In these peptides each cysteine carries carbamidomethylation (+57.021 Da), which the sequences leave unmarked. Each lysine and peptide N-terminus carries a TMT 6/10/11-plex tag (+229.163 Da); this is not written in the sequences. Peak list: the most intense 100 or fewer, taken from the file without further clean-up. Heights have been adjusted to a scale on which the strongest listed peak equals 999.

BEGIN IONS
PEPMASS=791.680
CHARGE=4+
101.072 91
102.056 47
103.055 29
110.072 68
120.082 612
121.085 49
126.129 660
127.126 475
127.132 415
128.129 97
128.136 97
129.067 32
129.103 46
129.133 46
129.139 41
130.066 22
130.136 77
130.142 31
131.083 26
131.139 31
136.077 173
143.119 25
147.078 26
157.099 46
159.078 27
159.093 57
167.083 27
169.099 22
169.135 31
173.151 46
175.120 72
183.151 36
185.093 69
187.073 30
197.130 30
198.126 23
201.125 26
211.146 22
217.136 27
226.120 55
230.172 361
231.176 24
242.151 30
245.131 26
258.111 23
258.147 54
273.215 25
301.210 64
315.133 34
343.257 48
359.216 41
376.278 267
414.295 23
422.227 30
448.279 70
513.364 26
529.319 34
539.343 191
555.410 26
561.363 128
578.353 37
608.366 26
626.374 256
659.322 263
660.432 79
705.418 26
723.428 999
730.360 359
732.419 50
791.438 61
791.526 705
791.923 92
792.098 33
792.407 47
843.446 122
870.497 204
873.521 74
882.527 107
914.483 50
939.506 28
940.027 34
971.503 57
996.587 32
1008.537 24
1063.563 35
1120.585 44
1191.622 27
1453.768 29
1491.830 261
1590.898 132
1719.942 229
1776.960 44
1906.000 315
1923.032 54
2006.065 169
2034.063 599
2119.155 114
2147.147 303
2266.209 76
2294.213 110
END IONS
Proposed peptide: EGQDAIAGYKVEGEQLFFPSYK, probability 0.99
Calculated mass: 3162.6846 Da
Intensity explained: 77%
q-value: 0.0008
Protein: ABC-type transporter, periplasmic component: SulT family (H16_A1019, Q0KCW0)
Neutral mass: 3162.691 Da
Labelled peaks: 723.428 y4, 126.129 reporter ion, 120.082 imm. F, 2034.063 b15, 127.126 reporter ion, 127.132 reporter ion, 230.172 intact tag, 730.360 b5, 1906.000 b14, 2147.147 b16, 376.278 y1, 659.322 b4, 1491.830 b10, 626.374 y3, 1719.942 b12, 870.497 y5, 539.343 y2, 136.077 imm. Y, 2006.065 a15, 1590.898 b11, 843.446 b6, 2119.155 a16, 2294.213 b17, 128.136 reporter ion, 128.129 reporter ion, 101.072 imm. Q, 130.136 reporter ion, 2266.209 a17, 185.093 internal PS, 971.503 b8, 914.483 b7, 121.085 imm. F iso1, 102.056 imm. E, 129.133 reporter ion, 157.099 internal PS-CO, 1776.960 b13, 359.216 b1, 129.139 reporter ion, 578.353 internal GYK, 315.133 internal QDA, 129.067 internal AG, 131.139 reporter ion, 130.142 reporter ion, 242.151 internal QL, 187.073 internal DA, 167.083 internal PS-H2O, 159.078 internal DA-CO, 217.136 internal FP-CO, 705.418 y4-H2O, 245.131 internal FP, 608.366 y3-H2O, 1008.537 b15-H2O^2, 231.176 intact tag iso1, 258.111 internal EQ

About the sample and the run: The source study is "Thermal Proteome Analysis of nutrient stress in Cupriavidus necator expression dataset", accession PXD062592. Material from Cupriavidus necator H16 was analysed. The sample: strain: H16; material: cells. The protease here was trypsin. Recorded on Q Exactive. These are deconvoluted peaks, so an ion of higher charge, the precursor included, can appear at its 1+ m/z.